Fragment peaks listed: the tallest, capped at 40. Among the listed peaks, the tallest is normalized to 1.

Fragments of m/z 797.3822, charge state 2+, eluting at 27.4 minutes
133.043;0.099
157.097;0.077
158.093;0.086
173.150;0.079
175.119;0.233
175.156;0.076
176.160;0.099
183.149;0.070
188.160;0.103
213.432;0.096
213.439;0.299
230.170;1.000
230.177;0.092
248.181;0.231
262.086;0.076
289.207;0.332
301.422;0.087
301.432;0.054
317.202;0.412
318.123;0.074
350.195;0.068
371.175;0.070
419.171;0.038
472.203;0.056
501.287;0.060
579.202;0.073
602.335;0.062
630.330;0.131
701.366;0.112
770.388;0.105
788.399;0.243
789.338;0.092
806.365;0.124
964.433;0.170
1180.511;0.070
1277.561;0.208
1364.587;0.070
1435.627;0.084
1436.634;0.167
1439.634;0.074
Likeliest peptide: [TMT6plex]-SPSEASPIC[Carbamidomethyl]TC[Carbamidomethyl]R (prob. 99%)
Calculated mass: 1592.7490 Da
Explained intensity: 68%
Bond coverage: 7 of 11
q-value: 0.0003
Protein match: Ephrin type-B receptor 1 (Ephb1, Q8CBF3)
Species: Mus musculus
Precursor neutral mass: 1592.750 Da
Residues whose order the peaks leave open: P7-C11
Fragment assignments:
133.043;0.099 [imm(C(cam))]
157.097;0.077 [?]
158.093;0.086 [y(1)-NH3]
173.150;0.079 [?]
175.119;0.233 [y(1)]
175.156;0.076 [?]
176.160;0.099 [?]
183.149;0.070 [?]
188.160;0.103 [?]
213.432;0.096 [?]
213.439;0.299 [?]
230.170;1.000 [whole tag]
230.177;0.092 [?]
248.181;0.231 [?]
262.086;0.076 [internal-C[Carbamidomethyl]T]
289.207;0.332 [a(1)]
301.422;0.087 [?]
301.432;0.054 [?]
317.202;0.412 [b(1)]
318.123;0.074 [y(2)-NH3]
350.195;0.068 [?]
371.175;0.070 [internal-PIC[Carbamidomethyl]]
419.171;0.038 [y(3)-NH3]
472.203;0.056 [internal-PSEAS]
501.287;0.060 [b(3)]
579.202;0.073 [y(4)-NH3]
602.335;0.062 [a(4)]
630.330;0.131 [b(4)]
701.366;0.112 [b(5)]
770.388;0.105 [b(6)-H2O]
788.399;0.243 [b(6)]
789.338;0.092 [y(6)-NH3]
806.365;0.124 [y(6)]
964.433;0.170 [y(8)]
1180.511;0.070 [y(10)]
1277.561;0.208 [y(11)]
1364.587;0.070 [?]
1435.627;0.084 [?]
1436.634;0.167 [?]
1439.634;0.074 [?]

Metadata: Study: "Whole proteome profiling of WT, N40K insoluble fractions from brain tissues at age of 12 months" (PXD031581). The sample was prepared from Mus musculus. The digestion used trypsin. Data were collected with HCD fragmentation on Q Exactive HF.